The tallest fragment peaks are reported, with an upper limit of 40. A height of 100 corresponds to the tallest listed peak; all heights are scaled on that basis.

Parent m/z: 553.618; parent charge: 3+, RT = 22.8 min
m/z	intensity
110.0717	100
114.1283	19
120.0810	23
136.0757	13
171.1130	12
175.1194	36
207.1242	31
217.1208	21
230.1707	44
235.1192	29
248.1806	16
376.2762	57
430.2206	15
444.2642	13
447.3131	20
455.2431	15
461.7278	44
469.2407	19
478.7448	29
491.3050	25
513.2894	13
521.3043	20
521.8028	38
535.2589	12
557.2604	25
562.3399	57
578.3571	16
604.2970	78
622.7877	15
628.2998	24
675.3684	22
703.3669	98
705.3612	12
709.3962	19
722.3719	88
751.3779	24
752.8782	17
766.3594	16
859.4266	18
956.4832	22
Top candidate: [+229.1629]-DVC[+57.0215]VPHC[+57.0215]ADK[+229.1629]
Confidence: high, 99%
Mods: a TMT 6/10/11-plex tag on the N-terminus, carbamidomethylation on C3, carbamidomethylation on C7 and a TMT 6/10/11-plex tag on K10
Calculated mass: 1657.8322 Da
Explained intensity: 61%
Bond coverage: 8 of 9
Protein: Multiple epidermal growth factor-like domains protein 10 (Megf10, F1MAP4)
Residues: 103-112
Fragment ions: 376.2762 y1, 491.3050 y2, 562.3399 y3, 722.3719 y4, 859.4266 y5, 430.2206 y5^2+, 956.4832 y6, 478.7448 y6^2+, 444.2642 b2, 604.2970 b3, 703.3669 b4, 469.2407 b6^2+, 675.3684 a4, 207.1242 int. PH-CO, 235.1192 int. PH, 110.0717 imm. H, 230.1707 whole tag

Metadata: Organism: Rattus norvegicus. Sample details: material: adenohypophysis; multiplexed conditions: negative control and GnRH (gonadorelin) treated. Digestion protease: trypsin. Which instrument and fragmentation? Q Exactive HF and HCD.